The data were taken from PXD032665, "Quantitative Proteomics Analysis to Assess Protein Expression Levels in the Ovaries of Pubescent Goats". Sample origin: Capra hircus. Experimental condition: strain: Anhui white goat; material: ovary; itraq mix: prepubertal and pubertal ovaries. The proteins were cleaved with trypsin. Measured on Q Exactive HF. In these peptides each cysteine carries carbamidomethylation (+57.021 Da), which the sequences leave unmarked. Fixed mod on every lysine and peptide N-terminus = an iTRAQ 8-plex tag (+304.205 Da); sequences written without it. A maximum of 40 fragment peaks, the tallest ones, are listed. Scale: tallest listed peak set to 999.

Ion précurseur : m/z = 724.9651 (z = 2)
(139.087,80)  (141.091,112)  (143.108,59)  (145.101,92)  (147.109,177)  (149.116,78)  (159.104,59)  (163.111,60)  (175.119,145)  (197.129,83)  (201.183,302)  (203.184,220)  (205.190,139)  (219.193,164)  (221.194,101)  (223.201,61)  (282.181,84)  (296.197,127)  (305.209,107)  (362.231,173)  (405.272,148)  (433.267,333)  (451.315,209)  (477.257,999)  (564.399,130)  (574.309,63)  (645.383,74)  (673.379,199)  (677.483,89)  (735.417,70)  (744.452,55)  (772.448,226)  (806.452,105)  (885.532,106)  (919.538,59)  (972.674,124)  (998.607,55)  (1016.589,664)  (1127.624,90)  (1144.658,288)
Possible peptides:
1. GDPVVILK (confidence 99%)
Formula: C53[13C]14H117N15[15N]2O17
Calculated mass: 1447.9224 Da
Error: -4.6 ppm
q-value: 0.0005
Source protein: Ribosome-binding protein 1 (RRBP1, A0A452FQ35)
Protein positions: 843-850
Organism: Capra hircus
Neutral mass: 1447.916 Da
Order taken from the database: none
Labelled peaks: {"internal PVV": 296.197, "tag ion": 305.209, "b1": 362.231, "y1": 451.315, "b2": 477.257, "y2": 564.399, "b3": 574.309, "a4": 645.383, "b4": 673.379, "y3": 677.483, "a5": 744.452, "b5": 772.448, "b6": 885.532, "y6": 972.674, "b7": 998.607}